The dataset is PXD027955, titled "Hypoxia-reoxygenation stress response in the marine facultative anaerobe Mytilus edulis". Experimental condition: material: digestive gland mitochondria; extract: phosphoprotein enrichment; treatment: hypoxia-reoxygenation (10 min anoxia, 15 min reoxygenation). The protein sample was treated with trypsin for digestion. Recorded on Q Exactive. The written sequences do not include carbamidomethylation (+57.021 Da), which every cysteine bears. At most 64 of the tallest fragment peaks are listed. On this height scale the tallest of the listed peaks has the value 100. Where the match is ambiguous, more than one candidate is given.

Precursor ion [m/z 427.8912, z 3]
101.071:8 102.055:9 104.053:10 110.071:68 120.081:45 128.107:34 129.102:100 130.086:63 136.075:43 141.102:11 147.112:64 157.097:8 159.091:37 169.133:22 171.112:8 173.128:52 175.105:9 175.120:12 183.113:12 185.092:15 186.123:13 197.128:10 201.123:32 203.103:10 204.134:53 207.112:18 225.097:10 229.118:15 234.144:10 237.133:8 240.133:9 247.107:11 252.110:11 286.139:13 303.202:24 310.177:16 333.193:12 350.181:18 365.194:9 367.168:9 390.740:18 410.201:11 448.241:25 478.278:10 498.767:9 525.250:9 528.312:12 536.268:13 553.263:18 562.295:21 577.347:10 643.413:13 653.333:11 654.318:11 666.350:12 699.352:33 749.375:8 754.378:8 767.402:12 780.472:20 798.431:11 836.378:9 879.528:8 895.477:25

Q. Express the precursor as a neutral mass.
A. Subtract 1.00728 from the m/z and multiply the result by 3: 1280.652 Da.

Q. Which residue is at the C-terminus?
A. Lysine (K).

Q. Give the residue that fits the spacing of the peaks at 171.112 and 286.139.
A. The two peaks differ by 115.027; this matches aspartate (D), residue mass 115.027.

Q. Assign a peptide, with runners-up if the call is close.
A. IGDTPVHSAAWK 0.99

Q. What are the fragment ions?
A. 110.071 = H immonium, 129.102 = y1-H2O, 130.086 = y1-NH3, 147.112 = y1, 159.091 = W immonium, 171.112 = b2, 286.139 = b3, 333.193 = y2, 350.181 = y6^2+, 367.168 = internal-HSAA, 448.241 = y8^2+, 498.767 = y9^2+, 562.295 = y5, 699.352 = y6, 798.431 = y7, 895.477 = y8

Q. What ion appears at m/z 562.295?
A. At m/z 562.295: y5, corresponding to the last 5 residues (SAAWK), charge 1+.

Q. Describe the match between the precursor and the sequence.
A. With a calculated m/z of 427.8911, the error comes to +0.3 ppm.

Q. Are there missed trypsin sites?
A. None present.